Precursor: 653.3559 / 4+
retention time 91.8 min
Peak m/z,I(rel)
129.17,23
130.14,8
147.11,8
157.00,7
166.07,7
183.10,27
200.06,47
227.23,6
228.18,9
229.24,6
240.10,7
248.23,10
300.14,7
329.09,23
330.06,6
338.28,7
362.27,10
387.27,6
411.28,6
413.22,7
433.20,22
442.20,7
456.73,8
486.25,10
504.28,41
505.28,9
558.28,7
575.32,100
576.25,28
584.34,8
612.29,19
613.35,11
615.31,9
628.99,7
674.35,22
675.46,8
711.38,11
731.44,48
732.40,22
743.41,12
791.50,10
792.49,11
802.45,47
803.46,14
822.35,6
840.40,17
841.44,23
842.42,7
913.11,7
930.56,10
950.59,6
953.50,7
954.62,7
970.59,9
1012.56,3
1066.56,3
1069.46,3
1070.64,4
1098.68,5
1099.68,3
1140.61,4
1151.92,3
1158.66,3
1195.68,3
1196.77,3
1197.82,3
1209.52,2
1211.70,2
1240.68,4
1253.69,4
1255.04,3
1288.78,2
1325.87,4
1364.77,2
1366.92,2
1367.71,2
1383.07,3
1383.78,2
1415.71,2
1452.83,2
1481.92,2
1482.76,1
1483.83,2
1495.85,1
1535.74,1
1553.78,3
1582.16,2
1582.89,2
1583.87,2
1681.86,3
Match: AQELGLVELLEKEEVQAGVAAANTK
Probability: 0.99
Monoisotopic mass: 2609.3912 Da
Precursor mass error: +1.3 ppm
Explained intensity: 73%
Bonds covered: 21 of 24
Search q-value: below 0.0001
Measured neutral mass: 2609.394 Da
Order not shown by the fragments: A1-Q2, G5-L6, K12-E13
What each peak is: y1-H2O at 129.17; y1 at 147.11; b2-NH3 at 183.10; b2 at 200.06; y2 at 248.23; b3 at 329.09; y3 at 362.27; y4 at 433.20; b4 at 442.20; y5-H2O at 486.25; y5 at 504.28; y5 M+1 at 505.28; y6-NH3 at 558.28; y6 at 575.32; y6 M+1 at 576.25; a6 at 584.34; b6 at 612.29; y7 at 674.35; y7 M+1 at 675.46; b7 at 711.38; y8 at 731.44; y8 M+1 at 732.40; b14++ at 791.50; y9 at 802.45; y9 M+1 at 803.46; b8-H2O at 822.35; b8 at 840.40; b15++ or y24-H2O+++ at 841.44; y10 at 930.56; y18++ at 950.59; b9 at 953.50; y11-NH3 at 1012.56; b10 at 1066.56; y12-H2O at 1140.61; y12 at 1158.66; b11 at 1195.68; b11 M+1 at 1196.77; y14 at 1415.71; b13 at 1452.83

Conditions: The material is from Homo sapiens. GFP-Trap pull-down from transfected HEK cell lysates, on-bead trypsin/LysC digestion, C18 StageTip desalting; nanoLC C18 50 cm, 100 min gradient, Orbitrap Fusion with HCD and ion-trap MS/MS; Sequest HT/Proteome Discoverer search results (.msf). Conditions of this sample: strain: HEK; material: cell lysate; extract: GFP-Trap immunoprecipitation, on-bead trypsin/LysC digest; time: 2 days after transfection. The proteins underwent trypsin digestion. Acquisition: HCD on Orbitrap Fusion. Low-resolution MS/MS; allow 0.5 m/z on fragment masses.